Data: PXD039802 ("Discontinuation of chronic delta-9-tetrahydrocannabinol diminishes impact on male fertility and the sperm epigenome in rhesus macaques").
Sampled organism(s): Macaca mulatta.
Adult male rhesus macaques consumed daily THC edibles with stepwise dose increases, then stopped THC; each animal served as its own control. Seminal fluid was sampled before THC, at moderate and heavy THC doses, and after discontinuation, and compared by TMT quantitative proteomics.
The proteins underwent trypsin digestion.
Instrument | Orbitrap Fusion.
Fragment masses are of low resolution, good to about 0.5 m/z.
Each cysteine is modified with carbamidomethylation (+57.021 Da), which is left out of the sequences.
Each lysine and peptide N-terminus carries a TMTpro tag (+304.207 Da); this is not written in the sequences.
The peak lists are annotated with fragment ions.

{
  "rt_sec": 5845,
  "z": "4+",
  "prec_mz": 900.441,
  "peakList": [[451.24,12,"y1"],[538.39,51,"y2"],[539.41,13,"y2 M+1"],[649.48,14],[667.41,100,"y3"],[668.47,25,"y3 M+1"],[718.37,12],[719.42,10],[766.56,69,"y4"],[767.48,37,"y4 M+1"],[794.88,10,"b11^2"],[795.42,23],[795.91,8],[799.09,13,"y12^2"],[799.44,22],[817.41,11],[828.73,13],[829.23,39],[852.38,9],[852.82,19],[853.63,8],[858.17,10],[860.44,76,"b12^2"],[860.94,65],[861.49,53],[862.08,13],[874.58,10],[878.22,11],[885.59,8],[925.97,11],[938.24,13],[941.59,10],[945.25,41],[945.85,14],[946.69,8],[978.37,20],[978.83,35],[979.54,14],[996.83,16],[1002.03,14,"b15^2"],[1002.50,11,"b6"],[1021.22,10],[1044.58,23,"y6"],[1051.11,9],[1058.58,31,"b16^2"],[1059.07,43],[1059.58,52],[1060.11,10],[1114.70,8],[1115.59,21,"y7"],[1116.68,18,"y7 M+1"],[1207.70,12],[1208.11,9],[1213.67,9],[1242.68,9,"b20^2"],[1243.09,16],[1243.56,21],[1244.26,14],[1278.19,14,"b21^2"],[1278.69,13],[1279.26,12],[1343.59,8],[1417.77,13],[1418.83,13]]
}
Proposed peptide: SHCLAEVENDEMPADLPSLAADYVESK
Estimated probability: 90%
PTMs: only the fixed ones | Calculated mass: 3597.7464 Da | Matched intensity: 40% | Backbone bonds with an ion: 11 of 26 | Measured neutral mass: 3597.735 Da | Stretches of unproven order: S1-E6, V7-E11, P13-D15, P17-A20, D22-Y23